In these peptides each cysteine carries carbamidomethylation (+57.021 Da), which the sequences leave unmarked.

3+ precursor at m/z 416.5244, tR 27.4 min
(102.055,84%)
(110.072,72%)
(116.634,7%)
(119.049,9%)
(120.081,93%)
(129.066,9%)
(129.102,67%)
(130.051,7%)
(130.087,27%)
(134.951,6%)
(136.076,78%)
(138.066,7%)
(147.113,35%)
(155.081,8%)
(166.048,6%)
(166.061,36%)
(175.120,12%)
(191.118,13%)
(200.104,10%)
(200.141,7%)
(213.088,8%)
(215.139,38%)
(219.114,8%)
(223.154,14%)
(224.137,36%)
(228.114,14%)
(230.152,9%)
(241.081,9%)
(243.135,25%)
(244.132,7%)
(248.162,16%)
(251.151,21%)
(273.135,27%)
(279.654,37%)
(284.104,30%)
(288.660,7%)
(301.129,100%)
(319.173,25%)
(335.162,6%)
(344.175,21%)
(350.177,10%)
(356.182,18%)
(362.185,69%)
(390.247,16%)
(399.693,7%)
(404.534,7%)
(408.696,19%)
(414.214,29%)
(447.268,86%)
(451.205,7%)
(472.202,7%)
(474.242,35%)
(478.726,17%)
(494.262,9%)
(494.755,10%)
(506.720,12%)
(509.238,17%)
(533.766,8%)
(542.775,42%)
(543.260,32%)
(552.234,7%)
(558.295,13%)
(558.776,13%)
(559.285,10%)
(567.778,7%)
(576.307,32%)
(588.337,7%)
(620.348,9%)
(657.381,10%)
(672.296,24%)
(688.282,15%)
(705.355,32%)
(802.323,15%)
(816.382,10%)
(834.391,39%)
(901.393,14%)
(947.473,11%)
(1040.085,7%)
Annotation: 175.120 y1 +R; 472.202 y3 +HC; 301.129 y4++ +E; 688.282 y5 +S; 802.323 y6 +N; 901.393 y7 +V; 451.205 y7++; 219.114 b2 +FA; 506.720 y8-NH3++; 543.260 b5-NH3; 191.118 a2; 319.173 a3; 102.055 imm(E); 110.072 imm(H); 120.081 imm(F)
Call: FAQVNSEHCR
Est. probability: 99%
PTMs: only the fixed ones
Molecular formula: C51H78N18O17S
Calculated monoisotopic mass: 1246.5513 Da
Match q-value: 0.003
Source protein: Phosphoribosylformylglycinamidine synthase (ADE6, Q59MZ5)
Species: Candida albicans
Measured neutral mass: 1246.551 Da
Termini: one end was not made by the enzyme

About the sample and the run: The peptides come from proteins digested with trypsin. Method used for fragmentation: HCD.